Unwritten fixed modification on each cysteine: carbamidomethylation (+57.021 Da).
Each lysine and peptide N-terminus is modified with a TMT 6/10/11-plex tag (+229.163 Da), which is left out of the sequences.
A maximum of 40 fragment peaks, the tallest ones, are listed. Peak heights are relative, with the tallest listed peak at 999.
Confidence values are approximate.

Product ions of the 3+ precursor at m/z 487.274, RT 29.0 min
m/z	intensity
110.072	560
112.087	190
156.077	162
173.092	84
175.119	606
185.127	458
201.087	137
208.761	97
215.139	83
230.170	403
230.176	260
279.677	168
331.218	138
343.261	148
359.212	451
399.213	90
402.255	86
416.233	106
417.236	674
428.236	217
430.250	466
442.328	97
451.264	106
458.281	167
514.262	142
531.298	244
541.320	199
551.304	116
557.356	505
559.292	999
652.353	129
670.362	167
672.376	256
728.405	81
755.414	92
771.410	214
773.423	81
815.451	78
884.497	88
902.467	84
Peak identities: y1 +R at 175.119 | y2 +R at 331.218 | y4^2 +IN at 279.677 | y7^2 +LTE at 451.264 | y9^2 +AE at 551.304 | b1 +E at 359.212 | b2 +A at 430.250 | b3 +E at 559.292 | b4 +L at 672.376 | b5 +T at 773.423 | b6 +E at 902.467 | y3-NH3 at 428.236 | y4-NH3 at 541.320 | y5-NH3 at 670.362 | y6-NH3 at 771.410 | y7-NH3 at 884.497 | b5-H2O at 755.414 | a2 at 402.255 | a3 at 531.298 | int AE-CO at 173.092 | int AE at 201.087 | int LT at 215.139 | R-NH3 immonium at 112.087 | cleaved tag at 230.170
Suggested sequence: EAELTEINRR
Assignment confidence: 0.99
PTMs: only the fixed ones
Share of listed intensity explained: 60%
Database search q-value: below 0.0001
Protein: 1-phosphatidylinositol 4,5-bisphosphate phosphodiesterase beta-3 (PLCB3, Q01970)
Position in protein: 1118-1127
Taxon: Homo sapiens

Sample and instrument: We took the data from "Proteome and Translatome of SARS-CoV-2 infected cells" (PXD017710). organism=Homo sapiens. Conditions of this sample: run type: fraction series; material: cells; fraction: 2. The peptides result from digestion with trypsin. Fragmentation: HCD; instrument: Q Exactive HF.